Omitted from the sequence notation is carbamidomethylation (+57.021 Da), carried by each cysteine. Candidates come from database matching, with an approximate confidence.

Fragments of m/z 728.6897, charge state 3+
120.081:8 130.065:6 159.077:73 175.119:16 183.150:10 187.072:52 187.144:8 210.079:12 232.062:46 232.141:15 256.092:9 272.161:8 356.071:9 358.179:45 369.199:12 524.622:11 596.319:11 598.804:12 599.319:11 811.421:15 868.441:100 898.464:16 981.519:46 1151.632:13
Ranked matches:
  DASDPLM(+15.99)WTAVIGTNNIHGR [high]
Calculated monoisotopic mass: 2183.0430 Da | Error: +2.0 ppm | Matched intensity: 77% | Bonds covered: 10 of 19 | Species: Homo sapiens | Observed mass: 2183.047 Da
Fragment annotation:
120.081 8 ?
130.065 6 ?
159.077 73 a2
175.119 16 y1
183.150 10 ?
187.072 52 b2
187.144 8 ?
210.079 12 ?
232.062 46 ?
232.141 15 y2
256.092 9 b3-H2O
272.161 8 internal-TAV
356.071 9 ?
358.179 45 internal-PLM(+15.99)
369.199 12 y3
524.622 11 ?
596.319 11 y5
598.804 12 ?
599.319 11 ?
811.421 15 y7
868.441 100 y8
898.464 16 y16^2
981.519 46 y9
1151.632 13 y11

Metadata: Sample source (organism): Homo sapiens. Protein cleavage by trypsin. The experiment used HCD for fragmentation.